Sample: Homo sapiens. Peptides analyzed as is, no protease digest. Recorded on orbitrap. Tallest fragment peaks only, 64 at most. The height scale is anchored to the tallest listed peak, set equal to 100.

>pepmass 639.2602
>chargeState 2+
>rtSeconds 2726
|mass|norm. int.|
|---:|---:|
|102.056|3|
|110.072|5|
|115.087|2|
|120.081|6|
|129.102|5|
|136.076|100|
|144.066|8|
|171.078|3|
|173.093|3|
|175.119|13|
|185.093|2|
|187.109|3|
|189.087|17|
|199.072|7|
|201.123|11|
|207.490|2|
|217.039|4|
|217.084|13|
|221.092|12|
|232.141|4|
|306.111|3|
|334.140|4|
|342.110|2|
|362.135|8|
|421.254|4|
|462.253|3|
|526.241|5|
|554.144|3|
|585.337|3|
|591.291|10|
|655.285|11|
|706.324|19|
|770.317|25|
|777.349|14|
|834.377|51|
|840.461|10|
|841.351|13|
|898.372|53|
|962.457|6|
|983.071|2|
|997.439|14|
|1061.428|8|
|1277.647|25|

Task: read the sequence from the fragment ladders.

A neutral mass of 1276.506 Da follows from the precursor at m/z 639.2602 with charge 2+.

y ions: C-terminus first, starting mass water plus a proton (19.018):
y1 175.119: +156.101 = R
y2 232.141: +57.022 = G
y4 526.241: +294.100 = possibly F + M(+15.99), or M + Y (order not shown)
y5 655.285: +129.044 = E
y6 770.317: +115.032 = D
y7 841.351: +71.034 = A
y8 898.372: +57.021 = G
y9 1061.428: +163.056 = Y
Difference between MH+ and the last y ion: 216.09 = possibly C + L/I, or D + T, or E + S (order not shown)

Reading, N- to C-terminus: [gap 216.09]YGADE[gap 294.100]GR (unresolved stretches are given as masses).

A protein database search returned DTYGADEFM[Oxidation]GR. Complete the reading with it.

216.09: DT, 216.075 by calculation
294.100: FM[Oxidation], 294.104 by calculation
Its calculated mass is 1276.503 Da, and the precursor gives 1276.506.

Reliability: secure, 99%
Peak assignments: {"102.06": "E immonium", "120.08": "F immonium", "136.08": "Y immonium", "175.12": "y(1)", "189.09": "a(2)", "199.07": "b(2)-H2O", "217.08": "b(2)", "221.09": "internal-YG", "232.14": "y(2)", "362.14": "b(3)-H2O", "526.24": "y(4)", "591.29": "y(5)-CH4SO", "655.29": "y(5)", "770.32": "y(6)", "777.35": "y(7)-CH4SO", "834.38": "y(8)-CH4SO", "841.35": "y(7)", "898.37": "y(8)", "997.44": "y(9)-CH4SO", "1061.43": "y(9)"}